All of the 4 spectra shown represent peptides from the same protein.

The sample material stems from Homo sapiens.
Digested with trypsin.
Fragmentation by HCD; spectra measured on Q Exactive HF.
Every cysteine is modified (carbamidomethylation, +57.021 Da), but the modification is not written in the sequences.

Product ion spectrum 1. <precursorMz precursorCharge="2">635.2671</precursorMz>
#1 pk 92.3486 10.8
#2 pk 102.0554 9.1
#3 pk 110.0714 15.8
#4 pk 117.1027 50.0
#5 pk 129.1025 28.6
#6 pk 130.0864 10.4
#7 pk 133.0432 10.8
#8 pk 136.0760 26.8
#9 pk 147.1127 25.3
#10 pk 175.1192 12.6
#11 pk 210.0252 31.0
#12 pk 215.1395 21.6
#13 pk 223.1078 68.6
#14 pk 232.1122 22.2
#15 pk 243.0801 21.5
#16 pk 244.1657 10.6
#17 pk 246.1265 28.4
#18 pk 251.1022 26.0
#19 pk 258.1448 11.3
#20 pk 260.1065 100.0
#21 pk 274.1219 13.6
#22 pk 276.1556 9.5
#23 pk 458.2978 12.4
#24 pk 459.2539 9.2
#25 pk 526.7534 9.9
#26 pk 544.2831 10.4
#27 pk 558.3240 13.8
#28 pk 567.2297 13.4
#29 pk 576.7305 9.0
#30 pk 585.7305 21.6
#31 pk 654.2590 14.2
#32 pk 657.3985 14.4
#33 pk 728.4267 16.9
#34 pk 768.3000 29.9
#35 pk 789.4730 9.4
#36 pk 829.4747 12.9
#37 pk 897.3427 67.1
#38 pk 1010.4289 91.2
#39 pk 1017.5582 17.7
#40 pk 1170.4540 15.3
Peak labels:
102.06	E immonium
129.10	y1-H2O
130.09	y1-NH3
133.04	C(cam) immonium
147.11	y1
232.11	a2
246.13	internal-CI-CO
258.14	y2-H2O
260.11	b2
274.12	internal-CI
276.16	y2
567.23	y4
576.73	y9-H2O 2+
585.73	y9 2+
654.26	y5
768.30	y6
897.34	y7
1010.43	y8
1170.45	y9
Top hit: VCIENSCMEK
P(correct): 0.99

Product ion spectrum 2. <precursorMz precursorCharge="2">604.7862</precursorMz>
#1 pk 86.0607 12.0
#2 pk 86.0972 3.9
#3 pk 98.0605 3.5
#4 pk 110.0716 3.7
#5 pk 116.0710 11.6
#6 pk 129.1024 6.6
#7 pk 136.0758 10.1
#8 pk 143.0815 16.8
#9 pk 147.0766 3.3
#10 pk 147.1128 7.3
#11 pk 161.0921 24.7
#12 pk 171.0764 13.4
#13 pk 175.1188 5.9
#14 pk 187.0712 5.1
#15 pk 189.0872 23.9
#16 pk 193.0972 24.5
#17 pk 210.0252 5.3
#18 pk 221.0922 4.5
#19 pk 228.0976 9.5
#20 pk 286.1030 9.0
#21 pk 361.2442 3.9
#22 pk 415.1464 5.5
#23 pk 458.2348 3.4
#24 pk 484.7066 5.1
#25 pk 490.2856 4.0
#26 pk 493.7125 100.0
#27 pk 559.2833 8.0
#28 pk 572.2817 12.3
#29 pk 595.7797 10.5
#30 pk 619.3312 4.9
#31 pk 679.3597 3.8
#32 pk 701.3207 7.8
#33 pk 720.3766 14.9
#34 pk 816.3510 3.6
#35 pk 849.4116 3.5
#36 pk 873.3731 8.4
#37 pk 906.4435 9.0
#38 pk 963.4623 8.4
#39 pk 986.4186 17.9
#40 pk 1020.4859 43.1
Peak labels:
86.10	L/I immonium
129.10	y1-H2O
147.11	y1
161.09	a2
171.08	b2-H2O
189.09	b2
228.10	b3-H2O
361.24	y3
490.29	y4
595.78	prec-H2O 2+
619.33	y5
720.38	y6
849.41	y7
906.44	y8
963.46	y9
1020.49	y10
Top hit: STGGGETEETLK
P(correct): 0.99

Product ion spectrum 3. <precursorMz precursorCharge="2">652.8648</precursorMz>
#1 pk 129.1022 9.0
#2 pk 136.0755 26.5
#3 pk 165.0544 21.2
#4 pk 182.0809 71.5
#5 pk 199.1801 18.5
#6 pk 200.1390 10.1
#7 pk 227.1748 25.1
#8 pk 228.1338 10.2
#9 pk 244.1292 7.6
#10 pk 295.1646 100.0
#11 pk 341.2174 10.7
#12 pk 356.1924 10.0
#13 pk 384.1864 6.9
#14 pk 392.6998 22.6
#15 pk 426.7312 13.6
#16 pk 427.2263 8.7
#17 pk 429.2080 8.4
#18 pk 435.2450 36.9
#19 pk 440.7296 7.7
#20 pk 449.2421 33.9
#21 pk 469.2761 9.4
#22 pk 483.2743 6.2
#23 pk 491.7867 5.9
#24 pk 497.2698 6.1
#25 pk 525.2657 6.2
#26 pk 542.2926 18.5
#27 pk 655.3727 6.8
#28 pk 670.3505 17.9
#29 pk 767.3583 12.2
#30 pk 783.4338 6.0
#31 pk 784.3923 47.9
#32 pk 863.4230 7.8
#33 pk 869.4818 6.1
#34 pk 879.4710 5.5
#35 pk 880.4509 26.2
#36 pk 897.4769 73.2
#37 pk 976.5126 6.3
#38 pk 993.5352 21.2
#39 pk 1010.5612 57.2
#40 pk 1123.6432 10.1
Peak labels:
136.08	Y immonium
182.08	y1
199.18	internal-II-CO
200.14	internal-NI-CO
227.17	internal-II
228.13	internal-NI
244.13	b2
295.16	y2
341.22	internal-NII
356.19	internal-LQN
384.19	b7-NH3 2+
392.70	b7 2+
427.23	internal-NALQ
429.21	b4
440.73	b8-NH3 2+
449.24	b8 2+
469.28	internal-LQNI
497.27	b9-NH3 2+
525.27	b5-NH3
542.29	b5
670.35	b6
784.39	b7
869.48	a8
879.47	b8-H2O
880.45	b8-NH3
897.48	b8
993.54	b9-NH3
1010.56	b9
1123.64	b10
Top hit: DKNALQNIILY
P(correct): 0.99

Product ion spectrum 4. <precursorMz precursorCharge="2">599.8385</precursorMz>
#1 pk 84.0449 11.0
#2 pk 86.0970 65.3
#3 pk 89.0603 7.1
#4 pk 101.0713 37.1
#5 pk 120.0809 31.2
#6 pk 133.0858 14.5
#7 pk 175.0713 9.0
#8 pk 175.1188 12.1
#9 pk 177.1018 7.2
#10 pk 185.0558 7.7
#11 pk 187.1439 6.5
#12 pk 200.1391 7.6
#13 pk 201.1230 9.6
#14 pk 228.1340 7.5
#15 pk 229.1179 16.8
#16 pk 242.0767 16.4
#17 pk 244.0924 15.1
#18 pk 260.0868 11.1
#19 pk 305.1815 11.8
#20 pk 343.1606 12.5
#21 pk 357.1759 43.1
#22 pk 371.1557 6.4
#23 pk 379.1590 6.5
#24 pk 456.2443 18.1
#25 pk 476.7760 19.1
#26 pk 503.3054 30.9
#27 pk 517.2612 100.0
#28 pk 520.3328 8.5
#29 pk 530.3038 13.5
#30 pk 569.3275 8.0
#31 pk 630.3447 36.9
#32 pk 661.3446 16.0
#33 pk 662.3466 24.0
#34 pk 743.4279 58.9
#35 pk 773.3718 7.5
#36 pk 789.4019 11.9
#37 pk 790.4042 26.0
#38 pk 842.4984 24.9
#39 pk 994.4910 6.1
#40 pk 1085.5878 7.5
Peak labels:
84.04	Q-NH3 immonium
86.10	L/I immonium
101.07	Q immonium
200.14	y2-H2O
201.12	a2
228.13	internal-QV
229.12	b2
244.09	internal-DQ
305.18	y3
343.16	internal-DQV
357.18	b3
371.16	internal-PDSA
456.24	b4
476.78	y9-H2O 2+
517.26	y5
569.33	b5
630.34	y6
743.43	y7
842.50	y8
1085.59	y10
Top hit: IDQVLIPDSAK
P(correct): 0.99

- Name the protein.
  Periostin (POSTN, Q15063).

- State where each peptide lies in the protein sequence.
  IDQVLIPDSAK (361-371), VCIENSCMEK (466-475), DKNALQNIILY (555-565), STGGGETEETLK (766-777).

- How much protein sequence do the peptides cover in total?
  They cover 44 of 836 residues (5%).